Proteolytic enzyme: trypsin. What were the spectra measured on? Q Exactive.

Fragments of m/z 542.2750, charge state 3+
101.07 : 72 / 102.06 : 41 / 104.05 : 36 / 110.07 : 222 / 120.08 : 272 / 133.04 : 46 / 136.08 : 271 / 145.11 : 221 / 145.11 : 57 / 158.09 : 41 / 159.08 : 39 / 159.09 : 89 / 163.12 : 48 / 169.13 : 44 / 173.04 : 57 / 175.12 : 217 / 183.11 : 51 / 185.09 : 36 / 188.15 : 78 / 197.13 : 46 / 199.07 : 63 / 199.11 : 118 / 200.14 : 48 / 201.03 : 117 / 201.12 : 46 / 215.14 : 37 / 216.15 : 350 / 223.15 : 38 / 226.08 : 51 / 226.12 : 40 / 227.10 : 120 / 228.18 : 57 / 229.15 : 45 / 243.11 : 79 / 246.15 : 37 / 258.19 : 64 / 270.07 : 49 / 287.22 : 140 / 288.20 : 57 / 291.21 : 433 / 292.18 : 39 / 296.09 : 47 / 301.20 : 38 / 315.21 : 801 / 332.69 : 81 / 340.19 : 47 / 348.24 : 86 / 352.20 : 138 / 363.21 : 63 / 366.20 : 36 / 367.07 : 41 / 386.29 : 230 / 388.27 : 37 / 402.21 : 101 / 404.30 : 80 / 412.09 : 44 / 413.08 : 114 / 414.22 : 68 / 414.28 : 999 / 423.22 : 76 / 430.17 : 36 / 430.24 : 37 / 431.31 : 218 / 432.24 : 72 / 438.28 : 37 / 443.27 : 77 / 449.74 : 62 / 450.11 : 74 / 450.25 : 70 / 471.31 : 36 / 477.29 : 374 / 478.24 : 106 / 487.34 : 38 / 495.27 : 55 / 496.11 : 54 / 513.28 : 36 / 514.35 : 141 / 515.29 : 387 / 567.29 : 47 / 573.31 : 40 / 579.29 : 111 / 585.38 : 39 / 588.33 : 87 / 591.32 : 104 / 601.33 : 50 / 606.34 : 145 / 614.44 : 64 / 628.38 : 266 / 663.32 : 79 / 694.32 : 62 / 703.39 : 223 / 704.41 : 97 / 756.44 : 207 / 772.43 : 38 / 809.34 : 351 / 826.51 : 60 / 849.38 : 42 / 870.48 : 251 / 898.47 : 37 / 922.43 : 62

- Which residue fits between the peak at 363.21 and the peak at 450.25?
  Gap 87.04: serine (S), residue mass 87.03.

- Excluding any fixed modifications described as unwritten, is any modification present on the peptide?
  Yes - an iTRAQ 4-plex tag on the N-terminus, deamidation on N5 and an iTRAQ 4-plex tag on K11.

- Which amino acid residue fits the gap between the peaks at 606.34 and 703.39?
  Observed difference: 97.05. Matching residue: proline (P). Residue mass: 97.05.

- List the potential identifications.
  1. [+144.1021]-FASEN[+0.9840]DLPEWK[+144.1021], probability 0.99

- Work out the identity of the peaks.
  102.06	imm(E)
120.08	imm(F)
145.11	whole tag
159.09	imm(W)
291.21	y1+
292.18	b1+
340.19	int LPE
352.20	y4++
363.21	b2+
432.24	b3-H2O+
450.25	b3+
477.29	y2+
579.29	b4+
588.33	y3-H2O+
606.34	y3+
694.32	b5+
703.39	y4+
809.34	b6+
922.43	b7+

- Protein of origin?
  Ran-specific GTPase-activating protein (Ranbp1, P34022), residues 58 to 68 (shared; other genes: 1).

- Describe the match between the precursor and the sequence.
  Calc. m/z 542.2748, error +0.5 ppm.

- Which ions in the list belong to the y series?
  y1, y2, y3 and y4.